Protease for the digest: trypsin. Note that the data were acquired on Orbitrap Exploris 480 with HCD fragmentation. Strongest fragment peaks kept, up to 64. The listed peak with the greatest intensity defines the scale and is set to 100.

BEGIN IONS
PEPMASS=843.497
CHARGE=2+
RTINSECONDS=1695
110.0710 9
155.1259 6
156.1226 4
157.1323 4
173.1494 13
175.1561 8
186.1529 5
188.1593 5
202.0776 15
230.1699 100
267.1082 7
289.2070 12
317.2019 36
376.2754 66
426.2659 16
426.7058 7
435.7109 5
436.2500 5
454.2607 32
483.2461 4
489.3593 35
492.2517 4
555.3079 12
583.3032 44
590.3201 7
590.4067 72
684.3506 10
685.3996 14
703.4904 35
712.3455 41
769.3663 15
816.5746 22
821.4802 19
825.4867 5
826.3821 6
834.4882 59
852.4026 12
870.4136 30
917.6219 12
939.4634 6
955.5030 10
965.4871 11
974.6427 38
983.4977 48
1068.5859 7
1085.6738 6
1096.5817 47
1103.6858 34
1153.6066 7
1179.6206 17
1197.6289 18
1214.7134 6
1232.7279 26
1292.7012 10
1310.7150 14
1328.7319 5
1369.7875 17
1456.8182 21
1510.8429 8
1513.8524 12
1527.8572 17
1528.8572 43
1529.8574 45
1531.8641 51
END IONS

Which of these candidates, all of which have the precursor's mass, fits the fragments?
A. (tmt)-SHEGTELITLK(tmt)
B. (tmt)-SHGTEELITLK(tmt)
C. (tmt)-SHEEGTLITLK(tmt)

C. Compare the matched b and y ions: 19 for A, 17 for B and 23 for C.

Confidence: near certain, 99%
Fragment ions:
- intact tag, 230.1699
- y3, 590.4067
- y1, 376.2754
- precursor-H2O^2, 834.4882
- b7, 983.4977
- b8, 1096.5817
- b3, 583.3032
- b4, 712.3455
- y7, 974.6427
- b1, 317.2019
- y2, 489.3593
- y4, 703.4904
- y8, 1103.6858
- b2, 454.2607
- b6, 870.4136
- y9, 1232.7279
- y5, 816.5746
- b9, 1197.6289
- y10, 1369.7875
- b9-H2O, 1179.6206
- a2, 426.2659
- b5, 769.3663
- y10^2, 685.3996
- b10, 1310.7150
- a3, 555.3079
- a1, 289.2070
- y6, 917.6219
- b6-H2O, 852.4026
- b7-H2O, 965.4871
- a7, 955.5030
- a4, 684.3506
- b10-H2O, 1292.7012
- imm. H, 110.0710
- int(HE), 267.1082
- a8, 1068.5859
- b6-H2O^2, 426.7058
- y9-H2O, 1214.7134
- y8-H2O, 1085.6738
- b6^2, 435.7109
- b2-H2O, 436.2500
- b7^2, 492.2517
- b7-H2O^2, 483.2461